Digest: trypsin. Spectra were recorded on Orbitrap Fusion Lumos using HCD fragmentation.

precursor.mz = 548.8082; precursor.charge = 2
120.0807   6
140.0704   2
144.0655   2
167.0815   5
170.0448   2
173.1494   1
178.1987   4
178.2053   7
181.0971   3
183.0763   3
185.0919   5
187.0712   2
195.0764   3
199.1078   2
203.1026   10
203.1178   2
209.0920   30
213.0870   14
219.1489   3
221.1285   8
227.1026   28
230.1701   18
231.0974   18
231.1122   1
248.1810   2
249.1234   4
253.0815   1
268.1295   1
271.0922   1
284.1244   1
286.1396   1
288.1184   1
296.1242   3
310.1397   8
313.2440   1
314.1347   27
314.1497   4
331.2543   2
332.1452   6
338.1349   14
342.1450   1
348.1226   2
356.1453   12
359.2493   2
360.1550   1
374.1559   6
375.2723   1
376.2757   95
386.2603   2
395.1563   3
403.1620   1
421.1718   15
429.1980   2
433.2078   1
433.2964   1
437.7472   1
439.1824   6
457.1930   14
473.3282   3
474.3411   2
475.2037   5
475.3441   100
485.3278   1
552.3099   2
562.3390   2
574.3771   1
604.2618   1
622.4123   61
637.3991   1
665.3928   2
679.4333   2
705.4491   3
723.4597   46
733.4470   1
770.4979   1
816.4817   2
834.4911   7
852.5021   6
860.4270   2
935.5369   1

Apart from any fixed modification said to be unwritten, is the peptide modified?
Yes. Modification list: acetylation on the N-terminus and a TMT 6/10/11-plex tag on K7.

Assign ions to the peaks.
y1 +K(tmt) (376.28) | y2 +V (475.34) | y3 +F (622.41) | y4 +T (723.46) | y5 +E (852.50) | b1 +(ac)-T (144.07) | b3 +TE (374.16) | b4 +T (475.20) | y1-17 (359.25) | y4-18 (705.45) | y5-18 (834.49) | y6-18 (935.54) | b2-18 (227.10) | b3-18 (356.15) | b4-18 (457.19) | b5-18 (604.26) | int TE-28 (203.10) | int TE-18 (213.09) | int TF-28 (221.13) | int TE (231.10) | int TF-18 (231.11) | int TF (249.12) | int TET-18 (314.13) | int TET (332.15) | imm(F) (120.08) | whole tag (230.17)

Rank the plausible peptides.
* (ac)-TTETFVK(tmt) [0.99]

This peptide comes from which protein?
SOSS complex subunit B1 (Nabp2, Q8R2Y9), residues 2 to 8.

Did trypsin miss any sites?
No.

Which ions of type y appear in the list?
y1, y2, y3, y4 and y5.